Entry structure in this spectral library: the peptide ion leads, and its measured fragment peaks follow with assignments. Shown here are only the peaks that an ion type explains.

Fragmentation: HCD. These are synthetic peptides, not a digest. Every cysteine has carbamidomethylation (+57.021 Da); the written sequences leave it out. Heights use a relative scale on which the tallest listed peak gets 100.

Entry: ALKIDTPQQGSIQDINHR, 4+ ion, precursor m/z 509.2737
  157.134 = 23 = a2
  173.128 = 9 = SI-CO internal
  175.119 = 5 = y1
  185.128 = 17 = b2
  201.123 = 11 = SI internal
  226.118 = 12 = PQ internal
  354.176 = 5 = PQQ internal
  370.221 = 6 = b7(2+)
  391.699 = 7 = y6(2+)
  425.245 = 7 = b8-H2O(2+)
  426.219 = 8 = y3
  434.250 = 13 = b8(2+)
  448.242 = 5 = y7(2+)
  458.261 = 8 = KIDT internal
  464.904 = 46 = y12(3+)
  491.757 = 10 = y8(2+)
  498.281 = 7 = b9(2+)
  504.772 = 5 = p-H2O(4+)
  505.022 = 6 = p-NH3(4+)
  505.273 = 9 = p-NH3(4+)+i
  505.520 = 9 = p-NH3(4+)+2i
  520.267 = 100 = y9(2+)
  539.307 = 7 = y4
  541.335 = 12 = b5
  575.292 = 32 = y10-H2O(2+)
  575.785 = 69 = y10-NH3(2+)
  584.297 = 73 = y10(2+)
  617.321 = 14 = y16(3+)
  624.373 = 15 = b6-H2O
  639.322 = 8 = y11-H2O(2+)
  639.813 = 30 = y11-NH3(2+)
  642.381 = 55 = b6
  648.327 = 10 = y11(2+)
  654.332 = 16 = y5
  696.853 = 13 = y12(2+)
  782.390 = 13 = y6
  867.493 = 7 = b8
ID confidence: 0.99